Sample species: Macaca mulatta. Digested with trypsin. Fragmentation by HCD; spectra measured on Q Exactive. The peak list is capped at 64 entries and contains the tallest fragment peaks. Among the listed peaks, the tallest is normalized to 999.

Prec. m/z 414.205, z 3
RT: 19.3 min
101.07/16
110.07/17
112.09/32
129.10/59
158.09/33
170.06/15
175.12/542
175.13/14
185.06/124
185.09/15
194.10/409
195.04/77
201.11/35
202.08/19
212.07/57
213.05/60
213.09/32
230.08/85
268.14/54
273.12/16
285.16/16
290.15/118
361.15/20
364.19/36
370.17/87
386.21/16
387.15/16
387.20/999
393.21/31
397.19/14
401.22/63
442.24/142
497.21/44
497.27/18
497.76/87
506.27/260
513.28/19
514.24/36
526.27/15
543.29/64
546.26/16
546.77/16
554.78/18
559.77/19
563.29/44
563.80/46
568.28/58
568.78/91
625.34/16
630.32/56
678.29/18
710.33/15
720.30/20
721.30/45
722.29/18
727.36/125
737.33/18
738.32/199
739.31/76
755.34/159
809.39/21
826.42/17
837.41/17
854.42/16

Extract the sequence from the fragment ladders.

The precursor sits at m/z 414.205 with charge 3+, so the neutral mass is 1239.593 Da.

The y ions, taken from the C-terminus, build up from water plus a proton (19.018):
y1 175.12: +156.10 = R
y2 290.15: +115.03 = D
y3 387.20: +97.05 = P
y? 543.29: +156.09 = a gap (could be R, or G + V, in either order)
y? 630.32: +87.03 = S
y? 727.36: +97.04 = P
From: last y ion; to: whole peptide (MH+); difference: 513.24 = a gap of unknown composition

b ladder, read from the N-terminal end, beginning with a proton (1.007):
b2 230.08: +229.07 = a gap (could be D + N, in either order)
b4 514.24: +284.16 = a gap (could be Q + R, in either order)
b? 755.34: +241.10 = a gap of unknown composition
b? 854.42: +99.08 = V
From: last b ion; to: whole peptide (MH+ - H2O); difference: 368.17 = a gap of unknown composition

Given the precursor mass, the b ion at 755.34 and the y ion at 543.29 break bonds that are 57.02 apart: G

Together the steps give {229.07}{284.16}PSGVPDR, with each open stretch written as its mass.

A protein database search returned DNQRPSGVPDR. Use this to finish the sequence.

DN accounts for the 229.07 gap (calc. 229.070).
QR accounts for the 284.16 gap (calc. 284.160).
Whole peptide: calculated 1239.596 Da, measured 1239.593.

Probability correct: 0.99
Annotated peaks:
| m/z | ion |
|---|---|
| 101.07 | imm(Q) |
| 112.09 | imm(R-NH3) |
| 158.09 | y1-NH3 |
| 175.12 | y1 |
| 185.09 | int(PS) |
| 194.10 | y3(2+) |
| 202.08 | a2 |
| 212.07 | b2-H2O |
| 213.05 | b2-NH3 |
| 213.09 | int(PD) |
| 230.08 | b2 |
| 273.12 | y2-NH3 |
| 285.16 | int(QR) |
| 290.15 | y2 |
| 364.19 | y7(2+) |
| 370.17 | y3-NH3 |
| 387.20 | y3 |
| 442.24 | y8(2+) |
| 497.21 | b4-NH3 |
| 497.27 | y9-H2O(2+) |
| 497.76 | y9-NH3(2+) |
| 506.27 | y9(2+) |
| 514.24 | b4 |
| 526.27 | y5-NH3 |
| 543.29 | y5 |
| 554.78 | y10-NH3(2+) |
| 563.29 | y10(2+) |
| 563.80 | y10(2+) iso1 |
| 630.32 | y6 |
| 727.36 | y7 |
| 737.33 | b7-H2O |
| 738.32 | b7-NH3 |
| 755.34 | b7 |
| 826.42 | a8 |
| 854.42 | b8 |